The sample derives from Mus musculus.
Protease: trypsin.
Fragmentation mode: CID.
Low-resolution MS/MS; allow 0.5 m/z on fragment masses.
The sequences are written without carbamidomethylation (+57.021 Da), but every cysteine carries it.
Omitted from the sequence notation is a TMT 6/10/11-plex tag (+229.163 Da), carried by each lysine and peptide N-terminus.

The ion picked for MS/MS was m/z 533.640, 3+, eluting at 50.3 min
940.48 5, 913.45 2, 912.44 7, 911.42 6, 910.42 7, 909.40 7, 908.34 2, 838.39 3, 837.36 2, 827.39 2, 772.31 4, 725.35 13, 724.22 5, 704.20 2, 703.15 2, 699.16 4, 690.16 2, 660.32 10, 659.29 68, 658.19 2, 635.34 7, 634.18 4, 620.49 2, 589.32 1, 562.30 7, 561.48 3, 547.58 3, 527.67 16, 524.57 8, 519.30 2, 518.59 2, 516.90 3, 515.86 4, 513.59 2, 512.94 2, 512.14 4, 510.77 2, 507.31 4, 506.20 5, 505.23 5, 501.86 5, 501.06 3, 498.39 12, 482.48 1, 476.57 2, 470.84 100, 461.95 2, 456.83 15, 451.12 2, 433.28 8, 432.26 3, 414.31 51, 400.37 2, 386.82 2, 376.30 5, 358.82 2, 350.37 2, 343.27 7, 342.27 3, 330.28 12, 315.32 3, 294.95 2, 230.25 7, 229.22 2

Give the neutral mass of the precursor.
Mass (neutral) 1597.898 Da, computed as (m/z − 1.00728) × 3.

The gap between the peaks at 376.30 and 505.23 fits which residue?
The two peaks differ by 128.93; this matches glutamate (E), residue mass 129.04.

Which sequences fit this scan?
ANFHQIPGEK
P(correct): 99%

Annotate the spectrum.
376.30 → y1
505.23 → y2
659.29 → y4
330.28 → y4^2
386.82 → y5^2
827.39 → b5
414.31 → b5^2
940.48 → b6
470.84 → b6^2
527.67 → parent-H2O^3
660.32 → y4 13C